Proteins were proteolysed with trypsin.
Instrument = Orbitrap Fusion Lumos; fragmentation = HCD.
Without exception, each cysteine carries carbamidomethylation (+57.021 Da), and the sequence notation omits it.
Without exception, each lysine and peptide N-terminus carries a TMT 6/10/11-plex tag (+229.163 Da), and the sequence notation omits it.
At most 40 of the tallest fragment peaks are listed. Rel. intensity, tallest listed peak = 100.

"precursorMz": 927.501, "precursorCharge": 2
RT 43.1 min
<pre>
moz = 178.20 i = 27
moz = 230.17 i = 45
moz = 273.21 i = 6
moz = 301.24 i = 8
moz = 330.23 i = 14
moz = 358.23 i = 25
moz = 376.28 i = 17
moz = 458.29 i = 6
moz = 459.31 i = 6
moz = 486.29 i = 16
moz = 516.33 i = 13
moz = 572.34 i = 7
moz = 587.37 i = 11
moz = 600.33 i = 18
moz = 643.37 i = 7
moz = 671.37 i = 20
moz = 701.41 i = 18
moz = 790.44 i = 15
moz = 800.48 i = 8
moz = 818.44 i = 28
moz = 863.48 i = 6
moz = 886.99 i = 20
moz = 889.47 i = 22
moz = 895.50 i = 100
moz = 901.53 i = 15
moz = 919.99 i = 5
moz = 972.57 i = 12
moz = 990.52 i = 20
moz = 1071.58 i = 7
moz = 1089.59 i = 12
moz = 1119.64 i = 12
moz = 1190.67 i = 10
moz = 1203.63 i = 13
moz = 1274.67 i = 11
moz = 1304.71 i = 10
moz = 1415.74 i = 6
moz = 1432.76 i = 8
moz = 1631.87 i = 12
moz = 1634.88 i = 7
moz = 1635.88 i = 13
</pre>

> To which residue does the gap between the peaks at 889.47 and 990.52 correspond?
The residue mass of threonine (T) is 101.05, which matches the gap of 101.05.

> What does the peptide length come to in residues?
The peptide is 13 residues long.

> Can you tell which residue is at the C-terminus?
Lysine (K).

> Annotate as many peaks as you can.
m/z 376.28: y1 +K
m/z 358.23: b1 +Q
m/z 486.29: b2 +Q
m/z 600.33: b3 +N
m/z 671.37: b4 +A
m/z 818.44: b5 +F
m/z 889.47: b6 +A
m/z 990.52: b7 +T
m/z 1089.59: b8 +V
m/z 1203.63: b9 +N
m/z 1274.67: b10 +A
m/z 459.31: y2-CH4SO
m/z 516.33: y3-CH4SO
m/z 587.37: y4-CH4SO
m/z 701.41: y5-CH4SO
m/z 800.48: y6-CH4SO
m/z 901.53: y7-CH4SO
m/z 972.57: y8-CH4SO
m/z 1119.64: y9-CH4SO
m/z 1190.67: y10-CH4SO
m/z 1304.71: y11-CH4SO
m/z 1071.58: b8-H2O
m/z 330.23: a1
m/z 458.29: a2
m/z 572.34: a3
m/z 643.37: a4
m/z 790.44: a5
m/z 895.50: precursor-CH4SO++
m/z 230.17: tag ion

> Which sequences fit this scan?
QQNAFATVNAGM(ox)K (confidence 0.99)

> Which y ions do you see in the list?
y1.

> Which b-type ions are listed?
b1, b2, b3, b4, b5, b6, b7, b8, b9 and b10.

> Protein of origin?
Aldehyde oxidase 3 (Aox3, G3X982), residues 434 to 446.

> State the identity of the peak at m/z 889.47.
The signal at m/z 889.47 corresponds to b6, namely the first 6 residues (QQNAFA), charge 1+.